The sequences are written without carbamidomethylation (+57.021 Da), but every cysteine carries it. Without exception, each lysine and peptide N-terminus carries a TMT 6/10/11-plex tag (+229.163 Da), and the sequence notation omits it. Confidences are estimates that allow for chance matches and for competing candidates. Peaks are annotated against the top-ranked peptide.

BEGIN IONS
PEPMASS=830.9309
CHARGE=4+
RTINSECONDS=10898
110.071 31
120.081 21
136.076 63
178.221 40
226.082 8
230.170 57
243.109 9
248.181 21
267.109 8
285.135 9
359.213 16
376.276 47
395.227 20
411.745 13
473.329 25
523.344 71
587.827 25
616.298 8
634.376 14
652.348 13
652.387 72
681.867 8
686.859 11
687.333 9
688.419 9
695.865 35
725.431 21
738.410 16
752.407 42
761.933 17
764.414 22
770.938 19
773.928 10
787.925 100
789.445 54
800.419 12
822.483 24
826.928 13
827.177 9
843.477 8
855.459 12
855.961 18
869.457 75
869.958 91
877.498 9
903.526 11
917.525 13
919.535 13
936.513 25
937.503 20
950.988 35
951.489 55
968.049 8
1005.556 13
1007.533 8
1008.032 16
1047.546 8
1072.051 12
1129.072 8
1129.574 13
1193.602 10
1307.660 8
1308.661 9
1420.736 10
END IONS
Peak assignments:
- b11(2+), 787.925
- b12(2+) isotope, 869.958
- b12(2+), 869.457
- y3, 652.387
- y2, 523.344
- immonium Y, 136.076
- intact tag, 230.170
- b13(2+) isotope, 951.489
- y4, 789.445
- y1, 376.276
- b10(2+), 752.407
- b13(2+), 950.988
- b9(2+), 695.865
- immonium H, 110.071
- b7(2+), 587.827
- y5, 936.513
- immonium F, 120.081
- y4(2+), 395.227
- b1, 359.213
- b14(2+) isotope, 1008.032
- y3-H2O, 634.376
- b16(2+) isotope, 1129.574
- b8(2+), 652.348
- b15(2+), 1072.051
- b9-H2O(2+), 686.859
- y9, 1420.736
- int(FH), 285.135
- y8 isotope, 1308.661
- int(NQ), 243.109
- int(HE), 267.109
- y8, 1307.660
- b14(2+), 1007.533
- b16(2+), 1129.072
- y6-NH3, 1047.546
Candidate sequences: {"EAGSQKDESLAYYIENQFHEFK": "99%"}
Theoretical neutral mass: 3319.6970 Da
Mass error: -0.7 ppm
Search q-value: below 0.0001
From protein: Transferrin receptor protein 1 (Tfrc, Q62351)
Precursor neutral mass: 3319.694 Da

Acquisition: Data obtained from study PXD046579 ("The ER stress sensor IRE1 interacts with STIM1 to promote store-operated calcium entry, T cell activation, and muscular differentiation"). The biological material was derived from Mus musculus. Sample details: strain: mouse embryonic fibroblasts; material: cells; medium: 25 mM glucose medium; extract: Fe-NTA phosphopeptide enrichment; mixed genotypes: IRE1 knockout and IRE1 knockout with IRE1-HA re-expression. The protein sample was treated with trypsin for digestion. The spectra come from Orbitrap Fusion Lumos, and fragmentation was by HCD.